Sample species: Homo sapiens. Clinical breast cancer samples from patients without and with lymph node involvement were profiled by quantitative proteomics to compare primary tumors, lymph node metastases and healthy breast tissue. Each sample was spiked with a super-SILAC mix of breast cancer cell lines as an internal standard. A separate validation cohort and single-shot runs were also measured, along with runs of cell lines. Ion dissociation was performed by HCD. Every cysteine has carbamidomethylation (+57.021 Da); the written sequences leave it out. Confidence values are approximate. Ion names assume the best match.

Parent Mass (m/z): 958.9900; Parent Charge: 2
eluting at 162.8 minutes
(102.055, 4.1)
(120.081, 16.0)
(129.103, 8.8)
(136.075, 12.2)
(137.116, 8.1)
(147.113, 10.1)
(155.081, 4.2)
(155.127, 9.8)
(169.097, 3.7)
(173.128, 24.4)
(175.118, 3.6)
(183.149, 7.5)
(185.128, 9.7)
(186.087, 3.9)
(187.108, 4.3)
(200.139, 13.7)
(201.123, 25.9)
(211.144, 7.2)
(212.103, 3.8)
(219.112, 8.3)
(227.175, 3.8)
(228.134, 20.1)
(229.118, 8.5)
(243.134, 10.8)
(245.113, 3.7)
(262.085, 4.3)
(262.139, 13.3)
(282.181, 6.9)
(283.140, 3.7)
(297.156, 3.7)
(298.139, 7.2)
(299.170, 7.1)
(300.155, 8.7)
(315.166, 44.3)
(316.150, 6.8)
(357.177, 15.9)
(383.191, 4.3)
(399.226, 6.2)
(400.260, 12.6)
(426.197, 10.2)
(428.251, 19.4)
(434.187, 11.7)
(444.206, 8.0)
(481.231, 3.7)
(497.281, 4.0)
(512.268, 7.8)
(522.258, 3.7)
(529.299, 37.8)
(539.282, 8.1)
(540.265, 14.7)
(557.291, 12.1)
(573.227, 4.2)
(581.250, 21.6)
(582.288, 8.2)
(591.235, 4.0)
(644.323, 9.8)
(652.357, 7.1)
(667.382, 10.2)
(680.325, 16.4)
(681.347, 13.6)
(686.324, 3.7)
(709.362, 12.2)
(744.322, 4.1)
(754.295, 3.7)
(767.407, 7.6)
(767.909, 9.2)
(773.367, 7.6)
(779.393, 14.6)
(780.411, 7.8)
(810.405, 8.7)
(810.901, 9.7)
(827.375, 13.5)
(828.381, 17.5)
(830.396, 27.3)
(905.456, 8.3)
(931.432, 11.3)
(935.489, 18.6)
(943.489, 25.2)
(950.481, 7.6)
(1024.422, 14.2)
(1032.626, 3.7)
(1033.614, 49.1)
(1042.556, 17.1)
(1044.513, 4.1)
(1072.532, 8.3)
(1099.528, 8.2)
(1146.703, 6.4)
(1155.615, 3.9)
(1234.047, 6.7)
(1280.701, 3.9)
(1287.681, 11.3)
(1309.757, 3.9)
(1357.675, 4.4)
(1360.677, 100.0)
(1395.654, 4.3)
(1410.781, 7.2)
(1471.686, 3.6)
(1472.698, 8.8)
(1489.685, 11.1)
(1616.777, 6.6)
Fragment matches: 1360.677 [y13+], 315.166 [b3+], 529.299 [a5+], 201.123 [b2+], 173.128 [a2+], 581.250 [y5+], 428.251 [b4+], 935.489 [y9+], 680.325 [y6+], 120.081 [immonium F], 357.177 [int. NLE], 540.265 [b5-NH3+], 779.393 [y7+], 262.139 [y2+], 557.291 [b5+], 434.187 [y4+], 426.197 [int. PDNV], 147.113 [y1+], 1472.698 [y14-NH3+], 129.103 [y1-H2O+], 582.288 [int. PDNVGV], 539.282 [b5-H2O+], 298.139 [b3-NH3+], 102.055 [immonium E], 245.113 [y2-NH3+], 297.156 [b3-H2O+]
Suggested sequence: SLNLEPDNVGVVVFGN(deam)DK
Confidence: fairly high
Modifications: deamidation on N16; Monoisotopic mass: 1915.9527 Da; Explained intensity: 43%; Bond coverage: 11 of 17; From protein: ATP synthase F(1) complex subunit alpha, mitochondrial (ATP5F1A, P25705); Position in protein: 106-123; Measured neutral mass: 1915.965 Da; Order not shown by the fragments: S1-L2, P6-V9, G10-V11, G15-N16